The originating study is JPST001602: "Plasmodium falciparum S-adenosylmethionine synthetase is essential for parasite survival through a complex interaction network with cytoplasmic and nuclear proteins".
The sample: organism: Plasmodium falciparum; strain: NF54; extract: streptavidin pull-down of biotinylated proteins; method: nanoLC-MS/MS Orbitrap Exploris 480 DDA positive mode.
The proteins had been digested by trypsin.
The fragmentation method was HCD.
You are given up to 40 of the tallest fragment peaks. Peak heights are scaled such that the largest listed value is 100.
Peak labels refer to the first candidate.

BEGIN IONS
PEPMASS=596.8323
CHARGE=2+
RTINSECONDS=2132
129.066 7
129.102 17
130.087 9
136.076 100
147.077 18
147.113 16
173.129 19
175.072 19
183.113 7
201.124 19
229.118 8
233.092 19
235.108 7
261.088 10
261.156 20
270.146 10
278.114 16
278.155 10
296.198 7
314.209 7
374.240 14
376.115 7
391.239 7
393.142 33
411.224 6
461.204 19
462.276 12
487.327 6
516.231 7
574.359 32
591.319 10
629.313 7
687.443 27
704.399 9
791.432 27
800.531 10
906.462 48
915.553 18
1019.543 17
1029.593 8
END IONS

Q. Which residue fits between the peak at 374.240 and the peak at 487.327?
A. Gap 113.087: leucine or isoleucine (L/I), residue mass 113.084.

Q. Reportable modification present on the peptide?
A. None to report.

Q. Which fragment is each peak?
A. 147.11 (y1 +K); 261.16 (y2 +N); 374.24 (y3 +L); 487.33 (y4 +L); 574.36 (y5 +S); 687.44 (y6 +I); 800.53 (y7 +L); 915.55 (y8 +D); 1029.59 (y9 +N); 278.11 (b2 +YN); 393.14 (b3 +D); 129.10 (y1-H2O); 130.09 (y1-NH3); 261.09 (b2-NH3); 376.12 (b3-NH3); 173.13 (internal IS-CO); 183.11 (internal IS-H2O); 201.12 (internal IS); 229.12 (internal DL); 296.20 (internal LIS-H2O); 314.21 (internal LIS); 136.08 (imm. Y)

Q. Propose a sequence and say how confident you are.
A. YNDLISLLNK, 0.99

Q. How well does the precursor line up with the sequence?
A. A theoretical m/z of 596.8322 puts the error at +0.1 ppm.

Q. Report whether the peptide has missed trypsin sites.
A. Missed sites: 0.